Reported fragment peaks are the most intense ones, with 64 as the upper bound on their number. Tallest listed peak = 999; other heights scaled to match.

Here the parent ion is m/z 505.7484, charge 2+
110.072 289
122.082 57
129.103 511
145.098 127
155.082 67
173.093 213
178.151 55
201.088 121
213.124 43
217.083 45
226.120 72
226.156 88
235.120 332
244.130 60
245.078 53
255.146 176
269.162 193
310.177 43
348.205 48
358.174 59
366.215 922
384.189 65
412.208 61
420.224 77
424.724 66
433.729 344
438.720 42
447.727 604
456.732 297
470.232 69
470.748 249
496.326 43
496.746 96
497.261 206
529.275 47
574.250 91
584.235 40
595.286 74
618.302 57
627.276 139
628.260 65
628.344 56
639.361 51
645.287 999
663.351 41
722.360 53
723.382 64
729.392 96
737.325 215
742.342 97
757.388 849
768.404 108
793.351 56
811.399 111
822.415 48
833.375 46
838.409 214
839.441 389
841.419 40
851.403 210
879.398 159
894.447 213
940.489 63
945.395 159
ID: ATDKNDPHL, probability 99%
Modified residues: none
Chemical formula: C42H67N13O16
Backbone bonds with an ion: 7 of 8
Protein: Ferritin heavy chain (FTH1, P02794)
Protein positions: 122-130
Neutral mass: 1009.482 Da
Residues the ladder does not order: N5-D6
Marked peaks:
b6: 645.287
y3: 366.215
imm. H: 110.072
y7: 838.409
b2: 173.093
a8: 851.403
y2: 269.162
b8: 879.398
b6-H2O: 627.276
a2: 145.098
b7: 742.342
precursor-H2O++: 496.746
y5: 595.286
y8++: 470.232
b2-H2O: 155.082
b6-NH3: 628.260
y6: 723.382
internal-DKN: 358.174
y3-H2O: 348.205
Probably co-isolated: ATAERVEHV/2 at m/z 506.26, with b3 244.130, y2 255.146, y3 384.189, b5 529.275, b6 628.344, y5 639.361, b7 757.388, y6 768.404, y7 839.441, b8 894.447, y8 940.489

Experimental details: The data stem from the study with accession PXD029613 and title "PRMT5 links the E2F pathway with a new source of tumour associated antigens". Organism of origin: Homo sapiens. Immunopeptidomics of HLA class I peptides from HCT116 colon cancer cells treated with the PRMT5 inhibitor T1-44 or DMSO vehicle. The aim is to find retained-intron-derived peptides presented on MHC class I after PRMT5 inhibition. The sample: strain: HCT116; material: colon cancer cells. There was no protease digestion in this experiment. The peptides were measured on Orbitrap Fusion Lumos.